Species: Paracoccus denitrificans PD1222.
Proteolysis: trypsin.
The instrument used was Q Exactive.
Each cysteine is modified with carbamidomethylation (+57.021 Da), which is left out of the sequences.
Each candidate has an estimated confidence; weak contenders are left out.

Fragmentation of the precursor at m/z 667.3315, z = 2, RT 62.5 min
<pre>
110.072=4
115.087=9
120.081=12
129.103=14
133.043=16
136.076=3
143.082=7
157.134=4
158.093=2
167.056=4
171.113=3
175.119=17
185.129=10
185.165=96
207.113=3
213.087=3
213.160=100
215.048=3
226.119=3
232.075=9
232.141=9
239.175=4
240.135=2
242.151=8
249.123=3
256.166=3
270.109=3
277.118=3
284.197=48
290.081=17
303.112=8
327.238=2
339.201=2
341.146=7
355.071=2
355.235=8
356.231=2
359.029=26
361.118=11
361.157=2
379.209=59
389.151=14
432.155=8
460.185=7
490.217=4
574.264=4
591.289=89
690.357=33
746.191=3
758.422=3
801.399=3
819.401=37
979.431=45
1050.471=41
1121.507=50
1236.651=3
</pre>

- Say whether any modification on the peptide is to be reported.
  None.

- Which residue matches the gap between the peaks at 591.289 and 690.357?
  The gap comes to 99.068. The residue that fits is valine (V), residue mass 99.068.

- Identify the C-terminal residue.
  Arginine, symbol R.

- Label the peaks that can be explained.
  175.119 y1, 232.141 y2, 379.209 y3, 591.289 y5, 690.357 y6, 819.401 y7, 979.431 y8, 490.217 y8^2, 1050.471 y9, 1121.507 y10, 213.160 b2, 284.197 b3, 355.235 b4, 158.093 y1-NH3, 574.264 y5-NH3, 185.165 a2, 327.238 a4, 115.087 internal AA-CO, 143.082 internal AA, 157.134 internal LA-CO, 185.129 internal LA, 213.087 internal PD, 232.075 internal AC, 256.166 internal LAA, 290.081 internal CE, 303.112 internal AAC, 361.118 internal ACE, 389.151 internal CEV, 432.155 internal AACE, 460.185 internal ACEV, 120.081 F immonium, 133.043 C(cam) immonium

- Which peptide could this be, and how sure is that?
  VLAACEVPDFGR
Estimated confidence: 0.99

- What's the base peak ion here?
  At m/z 213.160 the ion is b2, which denotes the first 2 residues (VL), charge 1+.

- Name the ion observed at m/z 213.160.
  m/z 213.160 is identified as b2, representing the first 2 residues (VL), charge 1+.

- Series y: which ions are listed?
  y1, y2, y3, y5, y6, y7, y8, y9 and y10.

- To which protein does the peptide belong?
  Cell division protein FtsA (ftsA, A1BAK8), residues 141 to 152.